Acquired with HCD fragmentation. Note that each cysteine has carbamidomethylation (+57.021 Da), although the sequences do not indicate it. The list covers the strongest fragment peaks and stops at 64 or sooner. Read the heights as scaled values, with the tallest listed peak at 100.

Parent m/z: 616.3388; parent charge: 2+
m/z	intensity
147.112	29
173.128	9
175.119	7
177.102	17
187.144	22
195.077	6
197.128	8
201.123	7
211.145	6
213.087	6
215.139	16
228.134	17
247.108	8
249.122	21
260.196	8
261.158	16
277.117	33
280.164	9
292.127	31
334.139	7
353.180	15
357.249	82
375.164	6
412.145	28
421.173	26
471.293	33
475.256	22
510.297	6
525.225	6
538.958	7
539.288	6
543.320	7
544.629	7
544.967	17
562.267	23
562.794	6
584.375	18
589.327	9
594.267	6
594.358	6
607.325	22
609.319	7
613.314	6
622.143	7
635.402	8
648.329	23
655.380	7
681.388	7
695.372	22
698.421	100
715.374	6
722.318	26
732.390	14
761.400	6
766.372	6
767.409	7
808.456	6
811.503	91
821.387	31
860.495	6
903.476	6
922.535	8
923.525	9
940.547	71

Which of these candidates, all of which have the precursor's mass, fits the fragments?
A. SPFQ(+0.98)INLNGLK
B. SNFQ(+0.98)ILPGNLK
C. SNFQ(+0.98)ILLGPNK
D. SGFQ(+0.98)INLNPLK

D, sequence SGFQ(+0.98)INLNPLK. Number of matched b and y ions: 2 for A, 2 for B, 2 for C and 10 for D.

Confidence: 99%
Fragment assignments: 147.112: y1, 211.145: int. PL, 228.134: int. IN, 249.122: int. FQ(+0.98)-28, 260.196: y2, 277.117: int. FQ(+0.98), 292.127: b3, 334.139: int. GFQ(+0.98), 357.249: y3, 421.173: b4, 471.293: y4, 584.375: y5, 607.325: parent-18^2, 681.388: y6-17, 698.421: y6, 811.503: y7, 923.525: y8-17, 940.547: y8